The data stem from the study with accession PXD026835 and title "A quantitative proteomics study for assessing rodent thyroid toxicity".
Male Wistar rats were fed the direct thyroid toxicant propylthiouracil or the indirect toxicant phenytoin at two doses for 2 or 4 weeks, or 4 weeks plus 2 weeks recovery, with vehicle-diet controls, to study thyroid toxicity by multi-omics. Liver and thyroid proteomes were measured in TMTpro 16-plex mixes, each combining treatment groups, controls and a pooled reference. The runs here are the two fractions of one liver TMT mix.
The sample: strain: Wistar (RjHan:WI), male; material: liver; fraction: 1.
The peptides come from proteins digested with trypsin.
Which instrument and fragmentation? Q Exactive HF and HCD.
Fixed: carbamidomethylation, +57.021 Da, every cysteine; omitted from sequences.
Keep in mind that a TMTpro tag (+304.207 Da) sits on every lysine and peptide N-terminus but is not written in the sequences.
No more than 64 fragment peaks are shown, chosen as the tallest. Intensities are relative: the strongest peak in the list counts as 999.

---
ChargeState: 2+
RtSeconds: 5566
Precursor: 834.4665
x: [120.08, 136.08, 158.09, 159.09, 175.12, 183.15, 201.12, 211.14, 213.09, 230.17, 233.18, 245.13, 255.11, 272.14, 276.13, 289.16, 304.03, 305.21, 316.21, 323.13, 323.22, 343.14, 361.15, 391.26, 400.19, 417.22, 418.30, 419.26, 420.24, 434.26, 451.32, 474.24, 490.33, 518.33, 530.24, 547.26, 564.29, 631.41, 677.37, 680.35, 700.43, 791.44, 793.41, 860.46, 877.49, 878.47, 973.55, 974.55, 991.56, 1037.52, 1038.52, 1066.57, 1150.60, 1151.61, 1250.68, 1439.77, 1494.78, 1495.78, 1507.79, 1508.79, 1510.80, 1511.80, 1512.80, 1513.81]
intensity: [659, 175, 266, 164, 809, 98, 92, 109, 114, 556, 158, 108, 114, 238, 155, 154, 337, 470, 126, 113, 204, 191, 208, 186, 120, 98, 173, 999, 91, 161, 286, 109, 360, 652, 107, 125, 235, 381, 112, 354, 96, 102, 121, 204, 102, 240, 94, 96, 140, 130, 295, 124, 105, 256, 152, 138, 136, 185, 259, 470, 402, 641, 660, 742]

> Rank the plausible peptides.
NVICSIIFQNR
Est. probability: 0.99
Runners-up: none close

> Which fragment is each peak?
419.26 b1, 175.12 y1, 120.08 imm F, 518.33 b2, 305.21 whole tag, 631.41 b3, 490.33 a2, 158.09 y1-NH3, 878.47 b5, 272.14 y2-NH3, 564.29 y4, 361.15 internal-ICS, 860.46 b5-H2O, 343.14 internal-ICS-H2O, 391.26 a1, 276.13 internal-FQ, 289.16 y2, 991.56 b6, 1037.52 y8, 547.26 y4-NH3, 400.19 y3-NH3, 677.37 y5, 474.24 internal-ICSI, 1150.60 y9, 791.44 b4, 877.49 y7, 417.22 y3, 974.55 b6-H2O iso1, 973.55 b6-H2O, 201.12 internal-SI

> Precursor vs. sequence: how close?
The m/z should be 834.4648 in theory, so the error is +2.1 ppm.

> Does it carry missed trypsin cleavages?
No.